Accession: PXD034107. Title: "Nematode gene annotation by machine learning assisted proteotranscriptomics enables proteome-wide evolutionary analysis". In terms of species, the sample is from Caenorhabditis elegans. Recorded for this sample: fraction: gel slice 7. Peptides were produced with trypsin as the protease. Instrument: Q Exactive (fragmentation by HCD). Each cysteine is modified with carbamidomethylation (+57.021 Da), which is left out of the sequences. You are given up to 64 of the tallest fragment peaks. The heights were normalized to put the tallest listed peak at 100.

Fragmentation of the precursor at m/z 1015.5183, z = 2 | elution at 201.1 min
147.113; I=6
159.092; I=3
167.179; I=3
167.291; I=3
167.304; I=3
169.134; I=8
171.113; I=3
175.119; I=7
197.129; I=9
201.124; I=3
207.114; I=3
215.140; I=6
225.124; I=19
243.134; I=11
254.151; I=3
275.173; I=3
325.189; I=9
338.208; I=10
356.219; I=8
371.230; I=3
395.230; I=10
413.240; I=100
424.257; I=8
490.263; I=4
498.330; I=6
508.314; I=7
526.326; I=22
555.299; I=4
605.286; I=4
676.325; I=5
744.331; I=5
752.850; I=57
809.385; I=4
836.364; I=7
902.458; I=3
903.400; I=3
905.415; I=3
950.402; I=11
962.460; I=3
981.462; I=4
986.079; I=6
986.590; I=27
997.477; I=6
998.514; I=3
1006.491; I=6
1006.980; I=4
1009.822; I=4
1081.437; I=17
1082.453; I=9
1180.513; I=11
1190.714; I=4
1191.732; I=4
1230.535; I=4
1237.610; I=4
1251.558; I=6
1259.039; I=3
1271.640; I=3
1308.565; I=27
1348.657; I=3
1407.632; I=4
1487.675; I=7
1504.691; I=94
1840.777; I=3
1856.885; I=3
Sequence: [+42.0106]-ISLGLPVGAVMNCADNTGAK (80%)
Precursor neutral mass: 2029.022 Da
Fragment assignments:
mz,ion
413.240,b4
1504.691,y15
752.850,y15^2+
1308.565,y13
526.326,b5
225.124,b2-H2O
1081.437,y10
950.402,y9
1180.513,y11
243.134,b2
338.208,b3-H2O
395.230,b4-H2O
325.189,int. PVGA
197.129,int. PV
424.257,int. PVGAV
169.134,int. PV-CO
356.219,b3
508.314,b5-H2O
836.364,y8
1487.675,y15-NH3
1251.558,y12
147.113,y1
498.330,a5
1006.491,parent-H2O^2+
215.140,a2
676.325,y7
744.331,y15-NH3^2+
605.286,y6
490.263,y5
1407.632,y14
555.299,int. PVGAVM
809.385,y16^2+
1006.980,parent-NH3^2+
254.151,int. PVG
371.230,int. SLGL
275.173,y3
171.113,int. LG
1856.885,y19-H2O
201.124,y2-NH3